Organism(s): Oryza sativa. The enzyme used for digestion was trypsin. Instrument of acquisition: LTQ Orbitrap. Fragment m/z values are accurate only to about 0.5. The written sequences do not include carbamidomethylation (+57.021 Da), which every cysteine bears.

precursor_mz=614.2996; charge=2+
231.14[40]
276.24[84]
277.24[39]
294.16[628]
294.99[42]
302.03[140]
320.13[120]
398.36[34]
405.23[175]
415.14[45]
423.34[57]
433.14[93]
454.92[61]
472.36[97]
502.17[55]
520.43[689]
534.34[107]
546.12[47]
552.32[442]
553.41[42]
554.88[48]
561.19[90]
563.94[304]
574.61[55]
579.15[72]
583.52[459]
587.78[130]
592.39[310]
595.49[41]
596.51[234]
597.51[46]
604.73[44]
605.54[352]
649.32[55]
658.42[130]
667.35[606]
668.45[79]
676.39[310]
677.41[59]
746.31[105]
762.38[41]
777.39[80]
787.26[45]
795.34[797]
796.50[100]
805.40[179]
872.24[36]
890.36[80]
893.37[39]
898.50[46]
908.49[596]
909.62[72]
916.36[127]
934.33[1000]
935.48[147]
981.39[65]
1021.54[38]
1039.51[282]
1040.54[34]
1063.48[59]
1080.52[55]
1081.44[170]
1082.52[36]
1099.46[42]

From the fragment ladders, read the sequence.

For the precursor at m/z 614.2996 in charge state 2+, the neutral mass is 1226.585 Da.

y series, read from the C-terminus, starting from water plus a proton (19.018):
y2 294.16: +275.14 = a gap that may be C(+57.02) + D, or F + K/Q, or K/Q + M(+15.99) (this step gives no order)
y3 423.34: +129.18 = E
y4 552.32: +128.98 = E
y5 667.35: +115.03 = D
y6 795.34: +127.99 = K/Q
y7 908.49: +113.15 = L/I
y8 1039.51: +131.02 = M
Mass difference, last y ion to MH+: 188.08 = a gap that may be G + M, or S + T (this step gives no order)

b series, reading in from the N-terminus, initial value a proton (1.007):
b 320.13: +319.12 = a gap that may be R + Y (this step gives no order)
b 433.14: +113.01 = L/I
b 561.19: +128.05 = K/Q
b 676.39: +115.20 = D
b 805.40: +129.01 = E
b 934.33: +128.93 = E
b 1081.44: +147.11 = F
MH+ less water exceeds the last b ion by 128.14, corresponding to K/Q

The steps fix <gap 188.08>ML(K/Q)DEEF(K/Q), where a mass stands for residues that they leave open. Read L as L or I.

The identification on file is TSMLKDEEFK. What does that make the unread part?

188.08 = TS (calculated 188.080)
Total: 1226.585 Da calculated, 1226.585 Da from the precursor.

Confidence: almost certain
Fragment matches: [(276.24, "y2-H2O"), (294.16, "y2"), (302.03, "b3-H2O"), (320.13, "b3"), (398.36, "y6 2+"), (405.23, "a4 or y3-H2O"), (415.14, "b4-H2O"), (423.34, "y3"), (433.14, "b4"), (454.92, "y7 2+"), (520.43, "y8 2+"), (534.34, "y4-H2O"), (552.32, "y4"), (553.41, "y4 isotope"), (561.19, "b5"), (563.94, "y9 2+"), (605.54, "prec-H2O 2+"), (649.32, "y5-H2O"), (658.42, "b6-H2O"), (667.35, "y5"), (668.45, "y5 isotope"), (676.39, "b6"), (677.41, "b6 isotope"), (795.34, "y6"), (796.50, "y6 isotope"), (805.40, "b7"), (890.36, "y7-H2O"), (908.49, "y7"), (909.62, "y7 isotope"), (916.36, "b8-H2O"), (934.33, "b8"), (935.48, "b8 isotope"), (1021.54, "y8-H2O"), (1039.51, "y8"), (1040.54, "y8 isotope"), (1063.48, "b9-H2O"), (1081.44, "b9"), (1082.52, "b9 isotope")]